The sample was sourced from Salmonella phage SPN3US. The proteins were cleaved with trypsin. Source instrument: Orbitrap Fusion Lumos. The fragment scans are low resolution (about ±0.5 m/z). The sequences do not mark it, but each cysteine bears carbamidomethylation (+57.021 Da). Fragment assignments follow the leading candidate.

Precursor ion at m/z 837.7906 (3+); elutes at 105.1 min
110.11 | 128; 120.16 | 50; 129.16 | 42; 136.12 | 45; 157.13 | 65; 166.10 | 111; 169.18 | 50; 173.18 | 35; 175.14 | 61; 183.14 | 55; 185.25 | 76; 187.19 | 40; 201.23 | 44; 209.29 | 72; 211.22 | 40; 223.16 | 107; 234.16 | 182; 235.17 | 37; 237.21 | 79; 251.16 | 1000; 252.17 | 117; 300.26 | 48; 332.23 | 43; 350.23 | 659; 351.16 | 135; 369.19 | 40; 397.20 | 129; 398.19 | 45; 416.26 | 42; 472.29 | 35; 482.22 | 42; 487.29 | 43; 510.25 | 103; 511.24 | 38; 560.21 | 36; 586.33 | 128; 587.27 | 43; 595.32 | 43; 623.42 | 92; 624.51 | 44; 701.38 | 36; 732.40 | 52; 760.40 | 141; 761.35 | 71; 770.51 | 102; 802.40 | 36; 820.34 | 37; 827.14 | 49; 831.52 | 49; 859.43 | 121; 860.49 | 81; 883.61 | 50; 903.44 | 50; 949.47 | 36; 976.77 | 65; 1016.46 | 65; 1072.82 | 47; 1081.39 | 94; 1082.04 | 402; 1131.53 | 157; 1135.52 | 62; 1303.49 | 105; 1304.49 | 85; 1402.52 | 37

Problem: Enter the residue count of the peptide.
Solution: Residues: 24.

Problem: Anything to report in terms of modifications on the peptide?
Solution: No reportable modification.

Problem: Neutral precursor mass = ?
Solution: In daltons, 2510.350, from (m/z − 1.00728) × 3.

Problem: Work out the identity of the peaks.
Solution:
- 175.14: y1
- 416.26: y4
- 487.29: y5
- 586.33: y6
- 701.38: y7
- 802.40: y8
- 903.44: y9
- 1016.46: y10
- 1131.53: y11
- 1303.49: y13
- 770.51: y15²⁺
- 827.14: y16²⁺
- 883.61: y17²⁺
- 1082.04: y21²⁺
- 251.16: b2
- 350.23: b3
- 560.21: b5
- 859.43: b8
- 157.13: y1-H2O
- 332.23: b3-H2O
- 223.16: a2
- 110.11: immonium H
- 351.16: b3 M+1
- 587.27: y6 M+1
- 860.49: b8 M+1
- 1304.49: y13 M+1

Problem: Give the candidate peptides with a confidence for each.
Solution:
1. LHVPIGEILHVGDDLTTDVAGAIR	0.99

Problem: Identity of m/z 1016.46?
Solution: m/z 1016.46 is y10: the last 10 residues (LTTDVAGAIR), charge 1+.

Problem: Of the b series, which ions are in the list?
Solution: b2, b3, b5 and b8.